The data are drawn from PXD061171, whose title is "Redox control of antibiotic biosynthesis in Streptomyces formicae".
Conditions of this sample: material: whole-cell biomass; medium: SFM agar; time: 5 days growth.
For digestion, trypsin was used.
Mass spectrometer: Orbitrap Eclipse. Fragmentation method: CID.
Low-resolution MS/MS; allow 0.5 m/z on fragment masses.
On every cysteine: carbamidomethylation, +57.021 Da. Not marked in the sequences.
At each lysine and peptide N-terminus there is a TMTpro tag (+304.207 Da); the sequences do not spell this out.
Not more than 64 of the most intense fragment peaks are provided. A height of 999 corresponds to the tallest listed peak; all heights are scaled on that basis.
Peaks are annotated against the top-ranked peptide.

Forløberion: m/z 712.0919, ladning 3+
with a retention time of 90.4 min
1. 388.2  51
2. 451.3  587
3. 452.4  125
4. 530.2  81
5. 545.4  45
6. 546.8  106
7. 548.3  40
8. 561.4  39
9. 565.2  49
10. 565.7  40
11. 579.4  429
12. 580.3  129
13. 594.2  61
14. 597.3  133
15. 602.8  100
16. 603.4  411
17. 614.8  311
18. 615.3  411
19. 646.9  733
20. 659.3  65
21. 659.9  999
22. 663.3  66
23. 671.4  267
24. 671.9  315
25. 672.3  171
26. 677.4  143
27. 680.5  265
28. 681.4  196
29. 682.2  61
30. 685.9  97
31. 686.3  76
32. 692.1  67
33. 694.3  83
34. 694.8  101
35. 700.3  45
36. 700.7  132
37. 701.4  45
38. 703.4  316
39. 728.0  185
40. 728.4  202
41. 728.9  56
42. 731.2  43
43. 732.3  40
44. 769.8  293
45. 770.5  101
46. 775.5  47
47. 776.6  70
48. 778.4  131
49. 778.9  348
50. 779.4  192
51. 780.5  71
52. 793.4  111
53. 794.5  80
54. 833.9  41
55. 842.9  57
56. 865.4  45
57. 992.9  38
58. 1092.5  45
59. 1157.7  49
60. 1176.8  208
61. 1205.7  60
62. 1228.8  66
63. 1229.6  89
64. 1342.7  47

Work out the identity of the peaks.
451.3,y1
579.4,y2
680.5,y3
793.4,y4
1205.7,y8
603.4,y8^2
1157.7,b8
1228.8,b9
615.3,b9^2
671.9,b10^2
728.0,b11^2
778.9,b12^2
561.4,y2-H2O
775.5,y4-H2O
776.6,y4-NH3
769.8,b12-H2O^2
452.4,y1+i
580.3,y2+i

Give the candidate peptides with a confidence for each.
1. LIADPDEVAILTQK	99%